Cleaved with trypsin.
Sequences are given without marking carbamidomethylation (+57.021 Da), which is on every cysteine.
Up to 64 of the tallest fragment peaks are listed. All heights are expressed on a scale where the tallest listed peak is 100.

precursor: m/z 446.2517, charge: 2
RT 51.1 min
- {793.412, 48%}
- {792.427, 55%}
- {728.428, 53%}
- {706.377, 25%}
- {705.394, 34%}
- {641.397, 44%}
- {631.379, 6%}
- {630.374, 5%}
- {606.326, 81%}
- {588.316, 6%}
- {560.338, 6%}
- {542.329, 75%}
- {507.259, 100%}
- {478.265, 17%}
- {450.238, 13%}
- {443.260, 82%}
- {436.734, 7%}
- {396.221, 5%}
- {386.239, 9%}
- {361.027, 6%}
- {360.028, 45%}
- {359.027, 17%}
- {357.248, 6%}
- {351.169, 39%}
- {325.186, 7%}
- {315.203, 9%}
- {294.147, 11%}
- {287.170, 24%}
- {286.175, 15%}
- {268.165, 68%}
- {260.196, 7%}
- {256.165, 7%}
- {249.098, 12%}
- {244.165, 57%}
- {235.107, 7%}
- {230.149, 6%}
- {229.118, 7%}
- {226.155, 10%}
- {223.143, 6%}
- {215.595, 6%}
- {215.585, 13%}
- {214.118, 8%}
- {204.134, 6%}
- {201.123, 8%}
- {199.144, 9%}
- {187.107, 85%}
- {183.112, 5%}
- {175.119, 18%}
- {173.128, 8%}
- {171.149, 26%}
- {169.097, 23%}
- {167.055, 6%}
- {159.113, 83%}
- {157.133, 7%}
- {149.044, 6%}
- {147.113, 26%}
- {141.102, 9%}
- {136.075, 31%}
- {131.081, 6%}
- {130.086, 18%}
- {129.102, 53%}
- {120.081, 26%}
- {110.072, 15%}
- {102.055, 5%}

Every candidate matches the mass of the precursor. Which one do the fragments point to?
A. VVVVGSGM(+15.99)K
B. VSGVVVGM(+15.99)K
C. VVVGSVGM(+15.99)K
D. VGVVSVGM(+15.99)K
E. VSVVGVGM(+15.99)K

Best fit: E

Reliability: near certain, 99%
Explained peaks: 147.113: y1 +K, 294.147: y2 +M(+15.99), 351.169: y3 +G, 450.238: y4 +V, 507.259: y5 +G, 606.326: y6 +V, 705.394: y7 +V, 792.427: y8 +S, 187.107: b2 +VS, 286.175: b3 +V, 129.102: y1-H2O, 130.086: y1-NH3, 230.149: y2-CH4SO, 287.170: y3-CH4SO, 386.239: y4-CH4SO, 443.260: y5-CH4SO, 542.329: y6-CH4SO, 641.397: y7-CH4SO, 728.428: y8-CH4SO, 169.097: b2-H2O, 268.165: b3-H2O, 159.113: a2, 171.149: internal VV-CO, 199.144: internal VV, 214.118: internal GVG, 256.165: internal VVG